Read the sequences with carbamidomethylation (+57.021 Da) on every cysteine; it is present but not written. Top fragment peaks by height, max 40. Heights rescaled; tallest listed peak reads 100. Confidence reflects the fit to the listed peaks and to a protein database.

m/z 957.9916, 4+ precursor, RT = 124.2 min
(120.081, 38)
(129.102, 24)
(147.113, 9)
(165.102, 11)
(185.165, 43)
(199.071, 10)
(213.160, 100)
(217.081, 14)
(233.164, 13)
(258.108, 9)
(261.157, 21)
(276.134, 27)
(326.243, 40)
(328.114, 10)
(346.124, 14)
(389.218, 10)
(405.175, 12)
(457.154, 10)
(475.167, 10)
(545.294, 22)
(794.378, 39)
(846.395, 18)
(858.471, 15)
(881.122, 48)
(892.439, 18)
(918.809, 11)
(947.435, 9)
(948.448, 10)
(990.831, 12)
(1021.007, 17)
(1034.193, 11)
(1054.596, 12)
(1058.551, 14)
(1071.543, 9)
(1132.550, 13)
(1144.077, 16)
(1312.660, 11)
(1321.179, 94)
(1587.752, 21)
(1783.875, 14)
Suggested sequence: VLIFQEESEIPASVFVKEPVPSAAEGKEELADENK
How sure: 90%
PTMs: none; Molecular formula: C171H270N40O59; Calculated mass: 3827.9357 Da; Error: +0.4 ppm; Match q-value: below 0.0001; Protein match: Caveolae-associated protein 2 (Cavin2, Q63918); Organism: Mus musculus; Observed mass: 3827.937 Da; Order not shown by the fragments: V1-L2, F4-E7, S8-E9, P11-V14, F15-V16, K17-E18, P19-V20, P21-E25, G26-K27, E28-E33
Peak annotations:
147.113 → y1
261.157 → y2
947.435 → y8
1132.550 → y10
1587.752 → y15
794.378 → y15++
1783.875 → y17
892.439 → y17++
1021.007 → y19++
1144.077 → y21++
1321.179 → y25++
881.122 → y25+++
918.809 → y26+++
990.831 → y28+++
213.160 → b2
326.243 → b3
129.102 → y1-H2O
948.448 → y18-NH3++
1312.660 → y25-NH3++
185.165 → a2
199.071 → int. ES-H2O
217.081 → int. ES
258.108 → int. QE
276.134 → int. FQ
328.114 → int. EES-H2O
346.124 → int. EES
389.218 → int. IFQ
405.175 → int. FQE
475.167 → int. EESE
120.081 → imm(F)

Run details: The material is from Mus musculus. Experimental condition: genotype: wild type; material: lung; extract: integral membrane fraction (carbonate-extracted); time: adult. Digested with trypsin.